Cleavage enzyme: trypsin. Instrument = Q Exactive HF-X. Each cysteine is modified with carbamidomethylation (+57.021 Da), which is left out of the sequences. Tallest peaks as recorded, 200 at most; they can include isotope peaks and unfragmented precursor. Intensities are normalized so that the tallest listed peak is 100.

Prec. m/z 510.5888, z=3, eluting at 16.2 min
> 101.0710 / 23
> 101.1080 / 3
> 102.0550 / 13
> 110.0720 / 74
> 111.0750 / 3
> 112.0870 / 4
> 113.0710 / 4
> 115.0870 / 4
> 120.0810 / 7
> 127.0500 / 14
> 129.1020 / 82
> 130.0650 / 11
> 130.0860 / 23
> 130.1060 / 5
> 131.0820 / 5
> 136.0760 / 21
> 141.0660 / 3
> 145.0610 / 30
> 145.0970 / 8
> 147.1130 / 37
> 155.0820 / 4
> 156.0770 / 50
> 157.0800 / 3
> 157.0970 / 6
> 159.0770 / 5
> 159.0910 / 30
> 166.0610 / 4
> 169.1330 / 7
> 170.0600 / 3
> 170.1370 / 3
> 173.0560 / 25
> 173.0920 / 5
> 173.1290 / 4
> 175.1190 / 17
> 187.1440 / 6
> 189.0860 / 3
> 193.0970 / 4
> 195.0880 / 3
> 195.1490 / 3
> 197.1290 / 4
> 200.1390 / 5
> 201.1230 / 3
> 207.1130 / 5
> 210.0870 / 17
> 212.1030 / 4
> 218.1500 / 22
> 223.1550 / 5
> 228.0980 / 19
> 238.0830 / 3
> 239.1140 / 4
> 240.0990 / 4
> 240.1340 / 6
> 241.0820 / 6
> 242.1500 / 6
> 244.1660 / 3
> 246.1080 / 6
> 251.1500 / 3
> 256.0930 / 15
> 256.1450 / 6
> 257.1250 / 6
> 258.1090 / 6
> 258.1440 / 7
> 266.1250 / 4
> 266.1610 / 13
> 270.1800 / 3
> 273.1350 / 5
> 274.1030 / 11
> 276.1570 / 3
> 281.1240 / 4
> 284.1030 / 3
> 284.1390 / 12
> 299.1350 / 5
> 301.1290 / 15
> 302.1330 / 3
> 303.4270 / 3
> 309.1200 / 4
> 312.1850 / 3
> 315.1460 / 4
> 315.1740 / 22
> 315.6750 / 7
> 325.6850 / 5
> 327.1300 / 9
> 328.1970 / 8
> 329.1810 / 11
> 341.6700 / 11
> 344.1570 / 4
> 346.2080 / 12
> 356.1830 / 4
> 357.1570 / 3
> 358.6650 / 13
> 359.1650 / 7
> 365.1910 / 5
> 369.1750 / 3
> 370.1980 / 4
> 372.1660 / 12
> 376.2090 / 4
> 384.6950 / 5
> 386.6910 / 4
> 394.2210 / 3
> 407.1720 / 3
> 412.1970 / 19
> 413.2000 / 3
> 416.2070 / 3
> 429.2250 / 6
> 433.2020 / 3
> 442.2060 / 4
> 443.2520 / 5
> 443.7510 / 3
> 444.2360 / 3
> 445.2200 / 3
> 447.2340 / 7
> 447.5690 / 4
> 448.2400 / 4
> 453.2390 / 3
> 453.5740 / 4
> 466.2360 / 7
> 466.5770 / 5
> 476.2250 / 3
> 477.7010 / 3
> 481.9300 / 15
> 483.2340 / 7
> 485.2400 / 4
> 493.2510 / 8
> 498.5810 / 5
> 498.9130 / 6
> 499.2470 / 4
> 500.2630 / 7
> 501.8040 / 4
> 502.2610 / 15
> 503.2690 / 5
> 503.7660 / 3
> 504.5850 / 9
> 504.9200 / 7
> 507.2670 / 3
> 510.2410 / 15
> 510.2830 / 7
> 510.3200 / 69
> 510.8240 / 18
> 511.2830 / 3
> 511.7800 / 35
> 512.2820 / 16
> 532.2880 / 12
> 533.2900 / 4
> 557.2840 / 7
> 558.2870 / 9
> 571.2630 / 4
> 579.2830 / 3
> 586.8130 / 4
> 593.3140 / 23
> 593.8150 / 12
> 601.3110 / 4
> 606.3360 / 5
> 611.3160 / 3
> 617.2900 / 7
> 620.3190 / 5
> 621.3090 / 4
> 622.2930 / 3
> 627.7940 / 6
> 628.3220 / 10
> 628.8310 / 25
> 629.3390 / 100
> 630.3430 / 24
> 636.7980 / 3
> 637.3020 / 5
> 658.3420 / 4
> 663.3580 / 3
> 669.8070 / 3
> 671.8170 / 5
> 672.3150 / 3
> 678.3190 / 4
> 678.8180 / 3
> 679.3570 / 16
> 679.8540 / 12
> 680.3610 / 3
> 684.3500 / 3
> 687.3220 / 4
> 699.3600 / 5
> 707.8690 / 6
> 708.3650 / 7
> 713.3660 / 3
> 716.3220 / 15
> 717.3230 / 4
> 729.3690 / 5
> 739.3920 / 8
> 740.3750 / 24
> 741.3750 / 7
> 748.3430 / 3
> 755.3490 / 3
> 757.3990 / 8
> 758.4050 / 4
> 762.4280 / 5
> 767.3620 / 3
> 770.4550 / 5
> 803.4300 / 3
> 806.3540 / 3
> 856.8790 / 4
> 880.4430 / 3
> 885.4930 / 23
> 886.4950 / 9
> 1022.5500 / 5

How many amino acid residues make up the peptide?
Peptide length = 13 residues.

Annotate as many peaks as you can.
mz,ion
147.1130,y1 +K
218.1500,y2 +A
346.2080,y3 +Q
532.2880,y4 +W
629.3390,y5 +P
315.1740,y5(2+)
757.3990,y6 +Q
885.4930,y7 +K
443.2520,y7(2+)
1022.5500,y8 +H
593.3140,y9(2+) +Y
628.8310,y10(2+) +A
679.3570,y11(2+) +T
453.2390,y11(3+)
707.8690,y12(2+) +G
173.0560,b2 +DG
274.1030,b3 +T
129.1020,y1-H2O
130.0860,y1-NH3
200.1390,y2-H2O
201.1230,y2-NH3
328.1970,y3-H2O
329.1810,y3-NH3
740.3750,y6-NH3
620.3190,y10-NH3(2+)
699.3600,y12-NH3(2+)
256.0930,b3-H2O
327.1300,b4-H2O
755.3490,b7-H2O
442.2060,b8-H2O(2+)
145.0610,a2
246.1080,a3
504.5850,prec-H2O(3+)
131.0820,internal GT-CO
141.0660,internal GT-H2O
145.0970,internal TA-CO
155.0820,internal TA-H2O
159.0770,internal GT
173.0920,internal TA
256.1450,internal PW-CO
266.1610,internal HK
273.1350,internal YH-CO
284.1390,internal PW
301.1290,internal YH
315.1460,internal WQ
372.1660,internal AYH
394.2210,internal HKQ
412.1970,internal QPW
429.2250,internal YHK
483.2340,internal PWQA
500.2630,internal AYHK
557.2840,internal YHKQ
101.0710,Imm-Q
101.1080,Imm-K
110.0720,Imm-H
136.0760,Imm-Y
159.0910,Imm-W
111.0750,Imm-H isotope
130.1060,y1-H2O isotope
302.1330,internal YH isotope
315.6750,y5(2+) isotope
413.2000,internal QPW isotope
443.7510,y7(2+) isotope
453.5740,y11(3+) isotope
504.9200,prec-H2O(3+) isotope
533.2900,y4 isotope
593.8150,y9(2+) isotope
630.3430,y5 isotope
679.8540,y11(2+) isotope
680.3610,y11(2+) 2nd isotope
708.3650,y12(2+) isotope
741.3750,y6-NH3 isotope
758.4050,y6 isotope
886.4950,y7 isotope

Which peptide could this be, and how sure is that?
DGTAYHKQPWQAK (prob. 99%)